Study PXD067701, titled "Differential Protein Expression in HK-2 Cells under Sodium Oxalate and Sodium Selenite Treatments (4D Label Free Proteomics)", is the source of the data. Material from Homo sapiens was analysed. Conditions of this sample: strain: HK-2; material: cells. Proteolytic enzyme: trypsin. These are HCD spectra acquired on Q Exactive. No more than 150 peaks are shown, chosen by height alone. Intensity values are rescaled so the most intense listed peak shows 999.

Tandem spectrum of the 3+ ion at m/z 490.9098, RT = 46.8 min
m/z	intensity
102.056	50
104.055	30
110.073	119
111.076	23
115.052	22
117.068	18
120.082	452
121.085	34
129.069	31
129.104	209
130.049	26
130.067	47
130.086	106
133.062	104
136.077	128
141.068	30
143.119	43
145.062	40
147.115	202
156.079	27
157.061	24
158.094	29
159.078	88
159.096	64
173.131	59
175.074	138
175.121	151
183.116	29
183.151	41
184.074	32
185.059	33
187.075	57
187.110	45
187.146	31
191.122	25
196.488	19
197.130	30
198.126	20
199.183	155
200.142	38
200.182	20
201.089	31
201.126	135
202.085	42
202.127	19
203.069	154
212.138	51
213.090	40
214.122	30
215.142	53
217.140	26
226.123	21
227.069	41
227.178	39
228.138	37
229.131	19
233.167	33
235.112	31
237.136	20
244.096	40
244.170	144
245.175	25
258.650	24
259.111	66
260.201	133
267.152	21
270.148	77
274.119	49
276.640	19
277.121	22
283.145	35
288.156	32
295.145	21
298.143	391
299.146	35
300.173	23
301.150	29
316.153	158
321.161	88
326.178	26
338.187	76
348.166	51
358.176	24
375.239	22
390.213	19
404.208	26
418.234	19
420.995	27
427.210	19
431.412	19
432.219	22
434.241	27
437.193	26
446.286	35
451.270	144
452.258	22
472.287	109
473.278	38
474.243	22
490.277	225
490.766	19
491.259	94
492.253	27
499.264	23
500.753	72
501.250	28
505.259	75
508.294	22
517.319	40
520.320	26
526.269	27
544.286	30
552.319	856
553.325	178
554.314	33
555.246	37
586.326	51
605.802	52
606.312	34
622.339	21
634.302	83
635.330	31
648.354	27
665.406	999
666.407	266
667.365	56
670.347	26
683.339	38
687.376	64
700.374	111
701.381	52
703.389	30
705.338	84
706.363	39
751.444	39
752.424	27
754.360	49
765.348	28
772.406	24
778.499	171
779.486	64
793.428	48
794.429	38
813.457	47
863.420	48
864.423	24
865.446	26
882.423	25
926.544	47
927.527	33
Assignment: DQQVHC[Carbamidomethyl]WAWLK
Assignment confidence: probable
Modified residues: carbamidomethylation on C6
Calculated mass: 1469.6874 Da
Precursor error: +13.7 ppm
Share of listed intensity explained: 11%
Bonds covered: 7 of 10
Protein match: Pyruvate dehydrogenase phosphatase regulatory subunit, mitochondrial (PDPR, Q8NCN5)
Species: Homo sapiens
Observed mass: 1469.708 Da
Termini: one end was not made by the enzyme
Identified fragments: H immonium 110.073, H immonium iso1 111.076, y(1)-H2O+ 129.104, y(1)-NH3+ 130.086, y(1)+ 147.115, W immonium 159.096, b(2)-NH3+ 227.069, b(2)+ 244.096, y(2)+ 260.201, y(6)++ 432.219, y(3)+ 446.286, y(7)++ 500.753, y(7)++ iso1 501.250, y(4)+ 517.319, y(9)-NH3++ 605.802